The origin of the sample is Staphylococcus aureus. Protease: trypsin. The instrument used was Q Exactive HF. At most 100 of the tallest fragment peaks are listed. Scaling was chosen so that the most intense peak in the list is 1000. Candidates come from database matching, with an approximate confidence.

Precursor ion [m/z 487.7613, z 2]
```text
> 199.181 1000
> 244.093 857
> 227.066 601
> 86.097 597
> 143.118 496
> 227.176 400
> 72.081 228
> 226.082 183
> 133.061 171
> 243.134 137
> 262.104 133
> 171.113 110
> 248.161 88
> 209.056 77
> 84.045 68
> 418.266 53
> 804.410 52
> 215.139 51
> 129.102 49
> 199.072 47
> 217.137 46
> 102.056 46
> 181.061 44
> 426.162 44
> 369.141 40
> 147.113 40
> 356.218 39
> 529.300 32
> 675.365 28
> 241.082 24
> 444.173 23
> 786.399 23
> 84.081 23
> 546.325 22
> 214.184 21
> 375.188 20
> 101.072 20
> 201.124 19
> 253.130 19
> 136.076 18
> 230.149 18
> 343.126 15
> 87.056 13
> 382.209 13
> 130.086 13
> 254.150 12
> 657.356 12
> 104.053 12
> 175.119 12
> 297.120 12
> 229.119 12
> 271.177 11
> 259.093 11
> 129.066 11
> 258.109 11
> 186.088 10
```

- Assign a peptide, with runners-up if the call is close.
  AVEEQGITK, high

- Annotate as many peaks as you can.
  72.081 imm V, 84.045 imm E-H2O, 84.081 imm K-NH3, 86.097 imm L/I, 101.072 imm Q, 102.056 imm E, 129.102 y1-H2O, 130.086 y1-NH3, 143.118 a2, 147.113 y1, 171.113 b2, 201.124 y4-NH3 2+, 230.149 y2-H2O, 248.161 y2, 418.266 y4, 444.173 EEQG internal, 529.300 y5-NH3, 546.325 y5, 657.356 y6-H2O, 675.365 y6, 786.399 y7-H2O, 804.410 y7

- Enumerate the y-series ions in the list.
  y1, y2, y4, y5, y6 and y7.